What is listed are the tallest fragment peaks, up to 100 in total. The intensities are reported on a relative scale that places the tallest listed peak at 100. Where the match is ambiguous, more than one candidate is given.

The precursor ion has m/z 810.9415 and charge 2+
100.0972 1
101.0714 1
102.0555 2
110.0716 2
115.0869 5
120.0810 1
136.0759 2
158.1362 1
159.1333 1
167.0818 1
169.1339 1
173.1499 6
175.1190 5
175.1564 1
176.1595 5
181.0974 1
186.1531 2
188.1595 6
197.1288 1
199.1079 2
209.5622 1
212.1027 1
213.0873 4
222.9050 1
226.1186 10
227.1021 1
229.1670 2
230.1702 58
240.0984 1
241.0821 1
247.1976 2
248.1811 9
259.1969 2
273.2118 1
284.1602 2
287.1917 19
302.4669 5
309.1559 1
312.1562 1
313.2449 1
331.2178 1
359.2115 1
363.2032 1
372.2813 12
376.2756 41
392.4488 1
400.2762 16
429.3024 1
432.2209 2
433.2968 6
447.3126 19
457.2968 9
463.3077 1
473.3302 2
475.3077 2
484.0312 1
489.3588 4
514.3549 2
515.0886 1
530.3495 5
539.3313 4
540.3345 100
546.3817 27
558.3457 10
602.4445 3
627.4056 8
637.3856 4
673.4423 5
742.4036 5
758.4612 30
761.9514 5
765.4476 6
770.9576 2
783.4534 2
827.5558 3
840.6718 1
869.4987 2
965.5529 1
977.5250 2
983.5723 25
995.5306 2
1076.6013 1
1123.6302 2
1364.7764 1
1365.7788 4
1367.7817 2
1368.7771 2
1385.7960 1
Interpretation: [TMT6plex]-GIGT[Phospho]PQPDVAK[TMT6plex]
Confidence in the match: near certain
Mods: a TMT 6/10/11-plex tag on the N-terminus, phosphorylation on T4 and a TMT 6/10/11-plex tag on K11
Calculated monoisotopic mass: 1619.8690 Da
Source protein: Zinc fingers and homeoboxes protein 2 (ZHX2, Q9Y6X8)
Position in protein: 34-44
Taxon: Homo sapiens
Annotation:
mz,ion
101.0714,immonium Q
213.0873,internal-PD
226.1186,internal-PQ
230.1702,intact tag
259.1969,a1
287.1917,b1
312.1562,internal-PDV
372.2813,a2
376.2756,y1
400.2762,b2
429.3024,a3
447.3126,y2
457.2968,b3
540.3345,b4-H3PO4
546.3817,y3
637.3856,b5-H3PO4
758.4612,y5
761.9514,precursor-H3PO4^2
765.4476,b6-H3PO4
869.4987,y6-NH3
965.5529,y7-H2O
977.5250,b8-H3PO4
983.5723,y7
1076.6013,b9-H3PO4
1123.6302,y9-H3PO4

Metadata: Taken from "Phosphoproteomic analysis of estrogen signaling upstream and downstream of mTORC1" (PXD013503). The biological source of the sample is Homo sapiens. Recorded for this sample: strain: MCF-7; material: cells; mixed conditions: estrogen; estrogen plus rapamycin. For these measurements the instrument was Q Exactive.